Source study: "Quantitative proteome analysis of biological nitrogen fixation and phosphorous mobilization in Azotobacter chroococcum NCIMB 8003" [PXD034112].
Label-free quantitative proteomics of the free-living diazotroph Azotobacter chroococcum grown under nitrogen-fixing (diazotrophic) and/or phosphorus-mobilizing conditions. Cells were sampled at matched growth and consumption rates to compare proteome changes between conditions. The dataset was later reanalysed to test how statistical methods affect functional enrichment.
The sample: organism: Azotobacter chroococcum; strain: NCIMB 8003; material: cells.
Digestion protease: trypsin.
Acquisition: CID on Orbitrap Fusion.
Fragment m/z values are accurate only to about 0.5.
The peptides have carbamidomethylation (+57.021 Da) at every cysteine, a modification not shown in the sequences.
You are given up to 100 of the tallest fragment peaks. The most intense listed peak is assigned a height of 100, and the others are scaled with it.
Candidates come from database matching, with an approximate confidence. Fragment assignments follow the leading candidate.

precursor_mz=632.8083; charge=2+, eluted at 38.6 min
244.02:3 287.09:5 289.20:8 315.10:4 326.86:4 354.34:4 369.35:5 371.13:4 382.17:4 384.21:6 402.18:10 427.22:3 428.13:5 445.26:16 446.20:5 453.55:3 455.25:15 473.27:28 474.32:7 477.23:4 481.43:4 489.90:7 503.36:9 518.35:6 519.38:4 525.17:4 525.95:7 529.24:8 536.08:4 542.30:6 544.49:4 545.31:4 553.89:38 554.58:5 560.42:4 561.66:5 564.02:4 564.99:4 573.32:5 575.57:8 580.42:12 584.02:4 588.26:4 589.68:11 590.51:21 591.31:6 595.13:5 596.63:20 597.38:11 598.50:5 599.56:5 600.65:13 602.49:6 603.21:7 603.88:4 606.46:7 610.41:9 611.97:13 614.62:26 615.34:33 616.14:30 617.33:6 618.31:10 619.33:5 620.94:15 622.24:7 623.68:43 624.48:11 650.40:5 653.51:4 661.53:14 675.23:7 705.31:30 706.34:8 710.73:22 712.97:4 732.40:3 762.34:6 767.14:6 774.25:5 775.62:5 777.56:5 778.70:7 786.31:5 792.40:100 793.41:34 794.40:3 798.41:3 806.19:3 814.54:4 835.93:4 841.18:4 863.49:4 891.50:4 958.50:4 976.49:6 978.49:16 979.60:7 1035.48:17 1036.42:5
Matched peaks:
| m/z | ion |
|---|---|
| 289.20 | y2 +NR |
| 402.18 | y3 +L |
| 503.36 | y4 +T |
| 705.31 | y6 +DS |
| 792.40 | y7 +S |
| 978.49 | y8 +W |
| 1035.48 | y9 +G |
| 553.89 | y10^2+ +A |
| 597.38 | y11^2+ +S |
| 287.09 | b4 |
| 473.27 | b5 +W |
| 675.23 | b7 +SD |
| 762.34 | b8 +S |
| 976.49 | b10 +TL |
| 384.21 | y3-H2O |
| 573.32 | y5-NH3 |
| 455.25 | b5-H2O |
| 542.30 | b6-H2O |
| 958.50 | b10-H2O |
| 445.26 | a5 |
| 623.68 | precursor-H2O^2+ |
| 474.32 | b5 isotope |
| 706.34 | y6 isotope |
| 793.41 | y7 isotope |
| 979.60 | y8 isotope |
| 1036.42 | y9 isotope |
Putative peptide: ASAGWSDSTLNR
Estimated probability: 99%
Modified residues: none | Chemical formula: C52H81N17O20 | Calculated monoisotopic mass: 1263.5844 Da | Error: +14.0 ppm | Share of listed intensity explained: 45% | Order not shown by the fragments: N11-R12